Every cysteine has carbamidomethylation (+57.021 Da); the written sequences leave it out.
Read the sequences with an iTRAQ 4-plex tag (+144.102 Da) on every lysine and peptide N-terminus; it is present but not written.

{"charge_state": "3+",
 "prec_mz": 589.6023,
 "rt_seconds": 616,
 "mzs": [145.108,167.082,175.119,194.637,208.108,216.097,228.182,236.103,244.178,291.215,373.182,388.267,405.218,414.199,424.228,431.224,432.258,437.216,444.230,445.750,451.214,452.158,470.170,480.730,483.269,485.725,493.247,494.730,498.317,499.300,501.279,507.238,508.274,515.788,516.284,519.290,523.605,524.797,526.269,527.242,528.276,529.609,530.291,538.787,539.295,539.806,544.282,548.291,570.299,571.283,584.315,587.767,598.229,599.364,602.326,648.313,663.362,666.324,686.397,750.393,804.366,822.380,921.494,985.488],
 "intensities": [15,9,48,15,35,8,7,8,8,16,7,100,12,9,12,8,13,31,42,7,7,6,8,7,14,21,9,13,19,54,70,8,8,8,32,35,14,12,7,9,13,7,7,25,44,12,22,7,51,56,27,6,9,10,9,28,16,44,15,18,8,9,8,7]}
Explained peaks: 291.22: y1 +K, 388.27: y2 +P, 194.64: y2^2, 663.36: y4 +M[Oxidation]Q, 750.39: y5 +S, 424.23: y6^2 +P, 244.18: b1 +V, 432.26: b3 +TS, 519.29: b4 +S, 666.32: b5 +M[Oxidation], 498.32: y3-18, 499.30: y3-17, 599.36: y4-64, 686.40: y5-64, 501.28: b4-18, 602.33: b5-64, 648.31: b5-18, 822.38: b7-98, 145.11: cleaved tag
Proposed peptide: VTSSM[Oxidation]SS[Phospho]PSM[Oxidation]QPK (90%); or VTSSM[Oxidation]S[Phospho]SPSM[Oxidation]QPK (10%)
Elemental formula: C63[13C]6H120N17[15N]2O28PS2 | Monoisotopic mass: 1765.7871 Da | Protein: Liprin-alpha-1 (PPFIA1, Q13136) | Measured neutral mass: 1765.785 Da | Order not shown by the fragments: T2-S3, S6-S7, M10-Q11

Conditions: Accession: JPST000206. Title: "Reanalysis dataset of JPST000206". The sample derives from Homo sapiens. Recorded for this sample: strain: HCT116; material: cells; extract: IMAC phosphopeptide enrichment; itraq mix: metastatic clone (116, 117) and non-metastatic parent clone (114, 115). Digestion of the proteins employed trypsin. Mass spectrometer: LTQ Orbitrap Velos.